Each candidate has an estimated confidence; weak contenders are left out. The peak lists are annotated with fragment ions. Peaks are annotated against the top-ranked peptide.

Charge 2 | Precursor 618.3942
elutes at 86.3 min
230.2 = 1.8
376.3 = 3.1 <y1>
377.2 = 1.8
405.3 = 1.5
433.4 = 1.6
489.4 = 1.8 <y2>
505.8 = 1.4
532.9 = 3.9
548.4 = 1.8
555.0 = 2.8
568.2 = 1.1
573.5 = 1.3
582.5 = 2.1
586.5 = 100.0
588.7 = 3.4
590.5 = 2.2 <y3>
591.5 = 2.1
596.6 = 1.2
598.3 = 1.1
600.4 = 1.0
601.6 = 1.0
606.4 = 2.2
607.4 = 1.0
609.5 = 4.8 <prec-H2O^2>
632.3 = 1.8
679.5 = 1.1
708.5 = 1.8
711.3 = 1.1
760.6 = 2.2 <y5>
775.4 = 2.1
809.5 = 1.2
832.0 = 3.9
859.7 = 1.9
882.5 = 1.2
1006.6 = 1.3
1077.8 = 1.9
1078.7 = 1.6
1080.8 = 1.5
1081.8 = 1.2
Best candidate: (+229.16)-M(+15.99)VGITLK(+229.16)
Conf.: likely
Not ruled out: (+229.16)-M(+15.99)VGLTLK(+229.16) [unlikely]
Measured neutral mass: 1234.774 Da

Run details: The sample analysed here came from Homo sapiens. Conditions of this sample: run type: fraction series; strain: Jurkat; material: cells; health: T-cell acute lymphoblastic leukemia cell line; time: 4 hours; tmt channels: vehicle (DMSO) x3, ALV1 1 µM, ALV2 1 µM; fraction: 14. Protease for the digest: trypsin. The mass spectrometer used was Orbitrap Fusion Lumos, with CID as the fragmentation method. Fragment tolerance: 0.5 m/z.